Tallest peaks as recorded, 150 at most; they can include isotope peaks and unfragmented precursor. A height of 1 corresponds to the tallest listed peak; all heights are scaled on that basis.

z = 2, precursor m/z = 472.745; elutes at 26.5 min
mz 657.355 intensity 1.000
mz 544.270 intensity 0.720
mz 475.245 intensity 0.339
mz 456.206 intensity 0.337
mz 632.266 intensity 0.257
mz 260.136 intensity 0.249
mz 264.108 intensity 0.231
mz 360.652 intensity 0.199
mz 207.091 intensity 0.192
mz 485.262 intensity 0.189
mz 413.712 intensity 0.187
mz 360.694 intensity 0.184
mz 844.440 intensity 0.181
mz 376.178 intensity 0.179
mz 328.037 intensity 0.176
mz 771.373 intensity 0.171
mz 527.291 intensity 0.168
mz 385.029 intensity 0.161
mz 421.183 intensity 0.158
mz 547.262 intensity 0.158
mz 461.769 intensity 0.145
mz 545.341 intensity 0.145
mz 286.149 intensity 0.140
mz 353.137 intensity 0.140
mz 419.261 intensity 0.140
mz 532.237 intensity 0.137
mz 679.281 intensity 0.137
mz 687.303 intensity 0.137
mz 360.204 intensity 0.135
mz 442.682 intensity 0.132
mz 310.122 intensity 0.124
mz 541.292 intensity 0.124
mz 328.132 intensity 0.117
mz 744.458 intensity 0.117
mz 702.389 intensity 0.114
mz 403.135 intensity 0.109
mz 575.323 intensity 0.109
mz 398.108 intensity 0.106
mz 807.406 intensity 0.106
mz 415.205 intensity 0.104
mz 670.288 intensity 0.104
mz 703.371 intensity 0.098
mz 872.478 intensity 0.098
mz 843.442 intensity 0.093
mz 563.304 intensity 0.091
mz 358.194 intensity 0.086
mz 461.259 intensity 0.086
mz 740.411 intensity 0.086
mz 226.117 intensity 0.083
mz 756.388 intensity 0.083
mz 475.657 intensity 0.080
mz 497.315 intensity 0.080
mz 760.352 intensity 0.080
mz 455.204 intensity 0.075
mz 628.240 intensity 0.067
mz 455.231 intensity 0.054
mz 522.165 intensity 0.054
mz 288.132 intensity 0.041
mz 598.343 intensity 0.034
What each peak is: 376.178 y3, 544.270 y5, 657.355 y6, 843.442 y7, 288.132 b2, 456.206 y4-NH3, 413.712 y7-NH3^2, 260.136 a2
Proposed peptides:
1. TWLAPNDK, 98%
Molecular formula: C43H65N11O13 | Matched intensity: 30% | Backbone bonds with an ion: 4 of 7 | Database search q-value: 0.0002 | Protein match: Cell division protein ZapE (zapE, A0A0H3CC45) | Location: 222-229 | Order not shown by the fragments: A4-P5, N6-K8

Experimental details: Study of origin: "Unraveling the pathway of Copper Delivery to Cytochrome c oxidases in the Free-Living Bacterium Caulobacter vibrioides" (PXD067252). The sample was prepared from Caulobacter vibrioides NA1000. Proteins were proteolysed with trypsin. What were the spectra measured on? timsTOF Pro.